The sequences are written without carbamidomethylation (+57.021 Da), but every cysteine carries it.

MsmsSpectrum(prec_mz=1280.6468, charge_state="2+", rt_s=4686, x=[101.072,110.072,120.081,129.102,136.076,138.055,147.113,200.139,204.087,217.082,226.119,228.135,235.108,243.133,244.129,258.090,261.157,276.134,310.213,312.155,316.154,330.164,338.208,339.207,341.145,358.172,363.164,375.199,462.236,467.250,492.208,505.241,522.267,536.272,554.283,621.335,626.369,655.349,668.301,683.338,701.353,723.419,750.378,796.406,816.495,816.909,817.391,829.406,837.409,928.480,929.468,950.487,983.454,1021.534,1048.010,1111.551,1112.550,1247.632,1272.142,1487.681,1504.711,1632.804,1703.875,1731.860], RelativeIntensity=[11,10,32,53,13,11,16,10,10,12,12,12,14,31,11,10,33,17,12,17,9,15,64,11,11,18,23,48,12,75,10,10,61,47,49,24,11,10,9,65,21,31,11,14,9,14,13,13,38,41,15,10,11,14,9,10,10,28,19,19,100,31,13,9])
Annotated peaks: 147.113 (y1 +K), 261.157 (y2 +N), 375.199 (y3 +N), 522.267 (y4 +F), 621.335 (y5 +V), 750.378 (y6 +E), 837.409 (y7 +S), 950.487 (y8 +I), 1021.534 (y9 +A), 1247.632 (y11 +PE), 1504.711 (y13 +PC), 1632.804 (y14 +K), 816.909 (y14^2+), 1731.860 (y15 +V), 338.208 (b3 +[-17.0265]-QLL), 467.250 (b4 +E), 554.283 (b5 +S), 701.353 (b6 +F), 829.406 (b7 +Q), 928.480 (b8 +V), 129.102 (y1-H2O), 244.129 (y2-NH3), 358.172 (y3-NH3), 505.241 (y4-NH3), 1487.681 (y13-NH3), 536.272 (b5-H2O), 683.338 (b6-H2O), 310.213 (a3), 1272.142 (parent-NH3^2+), 200.139 (int QV-CO), 217.082 (int ES), 228.135 (int QV), 235.108 (int SF), 243.133 (int LE), 258.090 (int PC), 276.134 (int FQ), 312.155 (int LES-H2O), 330.164 (int LES), 363.164 (int SFQ), 462.236 (int SFQV), 492.208 (int ESFQ), 101.072 (immonium Q), 120.081 (immonium F)
Putative IDs:
  [-17.0265]-QLLESFQVKPCPEAISEVFNNK (confident)
Mods: cyclisation to pyroglutamate on the N-terminus
Mass error: +4.3 ppm
Bond coverage: 17 of 21
Protein: CD9 antigen (Cd9, P40240)
Location: 169-190
Protein's organism: Mus musculus
Neutral mass: 2559.279 Da

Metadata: The study covers Homo sapiens and Mus musculus. Experimental condition: strain: 4T1 (breast cancer cell line); material: exosomes from cell culture supernatant; extract: sequential ultracentrifugation, tryptic digest. The enzyme used for digestion was trypsin. Fragmented by HCD.